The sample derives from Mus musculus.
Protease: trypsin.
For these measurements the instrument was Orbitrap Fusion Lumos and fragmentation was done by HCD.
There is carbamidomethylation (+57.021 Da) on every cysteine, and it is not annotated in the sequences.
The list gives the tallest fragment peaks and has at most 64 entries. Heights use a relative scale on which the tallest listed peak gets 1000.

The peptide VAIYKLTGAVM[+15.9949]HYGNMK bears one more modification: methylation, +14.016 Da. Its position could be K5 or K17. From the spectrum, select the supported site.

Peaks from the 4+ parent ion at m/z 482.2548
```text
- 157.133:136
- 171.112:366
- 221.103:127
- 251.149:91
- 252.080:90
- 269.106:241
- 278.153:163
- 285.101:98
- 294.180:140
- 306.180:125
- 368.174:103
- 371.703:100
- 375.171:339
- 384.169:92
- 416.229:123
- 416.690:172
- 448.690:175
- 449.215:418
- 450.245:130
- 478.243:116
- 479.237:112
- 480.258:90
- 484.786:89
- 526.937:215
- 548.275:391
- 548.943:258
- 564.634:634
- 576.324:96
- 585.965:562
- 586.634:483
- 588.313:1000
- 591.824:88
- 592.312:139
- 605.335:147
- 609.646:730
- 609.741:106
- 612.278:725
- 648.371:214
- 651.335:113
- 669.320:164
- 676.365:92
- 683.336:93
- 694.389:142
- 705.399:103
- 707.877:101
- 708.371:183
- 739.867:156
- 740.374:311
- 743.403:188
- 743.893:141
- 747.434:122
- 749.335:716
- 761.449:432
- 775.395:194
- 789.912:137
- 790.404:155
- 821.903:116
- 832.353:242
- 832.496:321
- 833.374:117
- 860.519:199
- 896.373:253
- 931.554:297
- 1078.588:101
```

Putting the modification on K5 matches y4 at 449.215, y5 at 612.278 and y6 at 749.335; putting it on K17 does not. Position of the modification: K5. Written out: VAIYK[+14.0157]LTGAVM[+15.9949]HYGNMK.

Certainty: 90%
Peak assignments:
- 171.112: b2
- 278.153: y2
- 285.101: int. M[+15.9949]H
- 306.180: int. YK[+14.0157]
- 375.171: y6++
- 384.169: int. VM[+15.9949]H
- 416.690: y7-CH4SO++
- 448.690: y7++
- 449.215: y4
- 548.275: y14+++
- 585.965: y15+++
- 609.646: y16+++
- 612.278: y5
- 669.320: y12++
- 708.371: y13-CH4SO++
- 740.374: y13++
- 749.335: y6
- 821.903: y14++
- 860.519: b8
- 896.373: y7
- 931.554: b9